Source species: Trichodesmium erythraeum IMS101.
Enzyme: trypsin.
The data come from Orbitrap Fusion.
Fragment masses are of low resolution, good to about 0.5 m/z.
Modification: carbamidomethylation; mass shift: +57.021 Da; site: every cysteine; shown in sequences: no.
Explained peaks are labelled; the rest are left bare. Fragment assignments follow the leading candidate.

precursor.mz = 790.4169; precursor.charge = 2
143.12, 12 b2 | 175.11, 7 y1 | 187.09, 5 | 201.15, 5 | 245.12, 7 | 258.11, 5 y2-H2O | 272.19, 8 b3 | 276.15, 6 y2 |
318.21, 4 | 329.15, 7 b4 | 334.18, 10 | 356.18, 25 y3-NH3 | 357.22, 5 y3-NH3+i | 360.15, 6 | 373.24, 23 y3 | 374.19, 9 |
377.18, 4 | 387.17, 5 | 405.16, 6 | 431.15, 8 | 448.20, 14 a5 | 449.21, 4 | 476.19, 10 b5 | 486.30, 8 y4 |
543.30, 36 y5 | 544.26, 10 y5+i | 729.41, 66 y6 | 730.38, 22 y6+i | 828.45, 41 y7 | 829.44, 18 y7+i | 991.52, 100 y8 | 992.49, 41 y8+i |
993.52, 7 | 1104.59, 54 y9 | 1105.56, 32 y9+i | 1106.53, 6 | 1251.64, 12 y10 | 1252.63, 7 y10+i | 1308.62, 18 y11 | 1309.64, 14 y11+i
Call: AAEGFIYVWGLPTR
Confidence in the match: firm, 99%
PTMs: none | Elemental formula: C76H110N18O19 | Monoisotopic mass: 1578.8195 Da | Protein: Argininosuccinate synthase (argG, Q117P0) | Residues: 379-392 | Protein's organism: Trichodesmium erythraeum | Order taken from the database: none